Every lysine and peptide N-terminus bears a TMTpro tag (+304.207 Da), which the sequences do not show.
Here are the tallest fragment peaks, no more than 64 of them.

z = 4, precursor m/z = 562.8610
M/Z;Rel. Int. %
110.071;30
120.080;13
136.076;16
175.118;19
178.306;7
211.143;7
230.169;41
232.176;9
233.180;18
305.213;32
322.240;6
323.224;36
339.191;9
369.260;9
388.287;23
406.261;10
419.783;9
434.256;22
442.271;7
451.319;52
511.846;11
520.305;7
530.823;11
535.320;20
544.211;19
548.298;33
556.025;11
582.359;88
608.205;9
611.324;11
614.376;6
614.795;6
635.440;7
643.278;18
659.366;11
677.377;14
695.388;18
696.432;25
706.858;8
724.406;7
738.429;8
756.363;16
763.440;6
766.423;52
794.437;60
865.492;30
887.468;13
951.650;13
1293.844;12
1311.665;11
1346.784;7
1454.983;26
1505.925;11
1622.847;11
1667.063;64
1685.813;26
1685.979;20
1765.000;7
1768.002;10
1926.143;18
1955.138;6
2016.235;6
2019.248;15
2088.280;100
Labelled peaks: 305.213: tag ion; 369.260: b(1)++; 419.783: b(2)++; 451.319: y(1); 511.846: b(4)++; 582.359: y(2); 794.437: y(4); 951.650: b(3); 1454.983: b(5); 1667.063: b(7)
First choice: KTLAKPN[Deamidated]MK (confident)
Mods: deamidation on N7 | Precursor error: +0.8 ppm | Explained intensity: 29% | Backbone bonds with an ion: 7 of 8 | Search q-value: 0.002 | Protein: Trifunctional enzyme subunit beta, mitochondrial (Hadhb, Q99JY0) | Position in protein: 45-53 | Measured neutral mass: 2247.415 Da

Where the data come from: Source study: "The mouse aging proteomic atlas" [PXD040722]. Sample species: Mus musculus. Digest: trypsin. Instrument: Orbitrap Fusion Lumos.